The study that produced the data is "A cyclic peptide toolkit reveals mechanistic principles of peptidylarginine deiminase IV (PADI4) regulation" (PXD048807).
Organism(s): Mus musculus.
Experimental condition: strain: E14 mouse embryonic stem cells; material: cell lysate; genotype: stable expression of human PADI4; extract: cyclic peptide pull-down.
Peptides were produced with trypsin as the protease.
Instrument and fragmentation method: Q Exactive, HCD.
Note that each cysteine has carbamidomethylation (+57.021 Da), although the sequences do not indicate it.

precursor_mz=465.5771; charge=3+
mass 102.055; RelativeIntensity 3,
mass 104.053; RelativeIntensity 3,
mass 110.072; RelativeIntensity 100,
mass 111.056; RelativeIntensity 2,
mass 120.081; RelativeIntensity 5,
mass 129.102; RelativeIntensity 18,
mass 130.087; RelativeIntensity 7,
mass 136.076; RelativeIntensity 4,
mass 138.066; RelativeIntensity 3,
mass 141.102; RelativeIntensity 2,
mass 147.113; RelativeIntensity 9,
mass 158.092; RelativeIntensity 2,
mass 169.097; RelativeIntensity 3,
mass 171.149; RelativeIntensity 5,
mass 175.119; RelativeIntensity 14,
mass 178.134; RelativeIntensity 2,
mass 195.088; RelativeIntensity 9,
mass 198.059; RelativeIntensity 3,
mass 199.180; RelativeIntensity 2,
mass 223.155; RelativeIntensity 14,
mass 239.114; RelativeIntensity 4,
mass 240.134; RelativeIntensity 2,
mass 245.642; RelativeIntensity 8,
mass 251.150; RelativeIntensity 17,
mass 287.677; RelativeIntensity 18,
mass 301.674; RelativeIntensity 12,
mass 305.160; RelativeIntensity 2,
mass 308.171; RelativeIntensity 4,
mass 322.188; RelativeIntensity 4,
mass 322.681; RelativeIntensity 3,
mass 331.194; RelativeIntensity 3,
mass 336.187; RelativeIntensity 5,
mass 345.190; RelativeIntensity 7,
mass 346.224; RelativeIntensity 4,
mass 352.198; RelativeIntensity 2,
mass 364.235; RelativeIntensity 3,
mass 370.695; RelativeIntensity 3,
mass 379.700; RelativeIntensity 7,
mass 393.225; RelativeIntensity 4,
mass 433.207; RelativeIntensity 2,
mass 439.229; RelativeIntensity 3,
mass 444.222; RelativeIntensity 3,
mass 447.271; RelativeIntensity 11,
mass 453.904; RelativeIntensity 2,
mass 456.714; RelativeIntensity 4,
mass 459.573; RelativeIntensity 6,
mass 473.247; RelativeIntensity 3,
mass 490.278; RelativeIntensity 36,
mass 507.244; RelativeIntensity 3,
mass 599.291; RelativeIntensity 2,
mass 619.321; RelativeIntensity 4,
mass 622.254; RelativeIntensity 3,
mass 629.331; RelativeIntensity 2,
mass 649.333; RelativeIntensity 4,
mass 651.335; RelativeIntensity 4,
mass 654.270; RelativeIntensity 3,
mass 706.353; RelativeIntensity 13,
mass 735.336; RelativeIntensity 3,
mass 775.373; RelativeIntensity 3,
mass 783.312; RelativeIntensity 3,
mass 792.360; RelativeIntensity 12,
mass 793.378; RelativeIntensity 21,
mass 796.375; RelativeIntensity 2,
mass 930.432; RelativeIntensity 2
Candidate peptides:
* HLLTHSSEPAFR: 99%
Share of listed intensity explained: 69%
Source protein: Zinc finger and SCAN domain-containing protein 10 (Zscan10, Q3URR7)
Order not fixed by the main ion series: T4-H5
Annotated peaks:
m/z 175.119: y1
m/z 322.188: y2
m/z 393.225: y3
m/z 490.278: y4
m/z 245.642: y4++
m/z 619.321: y5
m/z 706.353: y6
m/z 793.378: y7
m/z 629.331: y11++
m/z 251.150: b2
m/z 364.235: b3
m/z 301.674: b5++
m/z 345.190: b6++
m/z 158.092: y1-NH3
m/z 305.160: y2-NH3
m/z 473.247: y4-NH3
m/z 775.373: y7-H2O
m/z 507.244: y9-H2O++
m/z 346.224: b3-H2O
m/z 447.271: b4-H2O
m/z 336.187: b6-H2O++
m/z 379.700: b7-H2O++
m/z 444.222: b8-H2O++
m/z 223.155: a2
m/z 459.573: p-H2O+++
m/z 141.102: int PA-CO
m/z 169.097: int PA
m/z 239.114: int TH
m/z 352.198: int LTH
m/z 439.229: int LTHS
m/z 102.055: Imm-E
m/z 110.072: Imm-H
m/z 120.081: Imm-F